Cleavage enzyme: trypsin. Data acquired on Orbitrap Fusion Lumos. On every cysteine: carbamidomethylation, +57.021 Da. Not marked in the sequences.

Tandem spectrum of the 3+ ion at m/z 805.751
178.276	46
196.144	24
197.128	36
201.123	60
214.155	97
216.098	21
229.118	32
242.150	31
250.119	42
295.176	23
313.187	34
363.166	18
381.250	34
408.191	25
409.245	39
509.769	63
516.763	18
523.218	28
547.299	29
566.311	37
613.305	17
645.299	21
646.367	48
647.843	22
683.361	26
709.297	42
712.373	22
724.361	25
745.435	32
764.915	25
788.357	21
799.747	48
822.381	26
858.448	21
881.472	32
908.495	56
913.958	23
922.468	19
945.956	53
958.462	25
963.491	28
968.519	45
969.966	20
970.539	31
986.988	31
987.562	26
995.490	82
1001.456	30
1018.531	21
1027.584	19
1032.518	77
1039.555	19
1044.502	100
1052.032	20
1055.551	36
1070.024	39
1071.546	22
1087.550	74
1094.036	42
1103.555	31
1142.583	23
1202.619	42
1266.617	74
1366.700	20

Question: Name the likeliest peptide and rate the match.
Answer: QIAIVASTDHIYAPLLWDNM[Oxidation]K
Chance of being right: 0.99

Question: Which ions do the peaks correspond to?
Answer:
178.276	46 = n/a
196.144	24 = n/a
197.128	36 = n/a
201.123	60 = n/a
214.155	97 = a2
216.098	21 = n/a
229.118	32 = n/a
242.150	31 = b2
250.119	42 = n/a
295.176	23 = b3-H2O
313.187	34 = b3
363.166	18 = n/a
381.250	34 = n/a
408.191	25 = y3
409.245	39 = b4-NH3
509.769	63 = b10-H2O^2+
516.763	18 = y8^2+
523.218	28 = y4
547.299	29 = n/a
566.311	37 = b11-H2O^2+
613.305	17 = n/a
645.299	21 = y5-CH4SO
646.367	48 = n/a
647.843	22 = b12-H2O^2+
683.361	26 = b13-H2O^2+
709.297	42 = y5
712.373	22 = n/a
724.361	25 = n/a
745.435	32 = n/a
764.915	25 = n/a
788.357	21 = n/a
799.747	48 = p-H2O^3+
822.381	26 = y6
858.448	21 = n/a
881.472	32 = b9-H2O
908.495	56 = n/a
913.958	23 = y16-CH4SO^2+
922.468	19 = n/a
945.956	53 = y16^2+
958.462	25 = n/a
963.491	28 = y17-CH4SO^2+
968.519	45 = y8-CH4SO
969.966	20 = n/a
970.539	31 = n/a
986.988	31 = n/a
987.562	26 = n/a
995.490	82 = y17^2+
1001.456	30 = n/a
1018.531	21 = b10-H2O
1027.584	19 = n/a
1032.518	77 = y8
1039.555	19 = y9-CH4SO
1044.502	100 = n/a
1052.032	20 = y18^2+
1055.551	36 = y19-CH4SO^2+
1070.024	39 = n/a
1071.546	22 = n/a
1087.550	74 = y19^2+
1094.036	42 = n/a
1103.555	31 = y9
1142.583	23 = n/a
1202.619	42 = y10-CH4SO
1266.617	74 = y10
1366.700	20 = b13-NH3

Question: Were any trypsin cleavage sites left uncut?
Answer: Zero.

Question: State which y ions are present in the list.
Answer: y3, y4, y5, y6, y8, y9, y10, y16, y17, y18 and y19.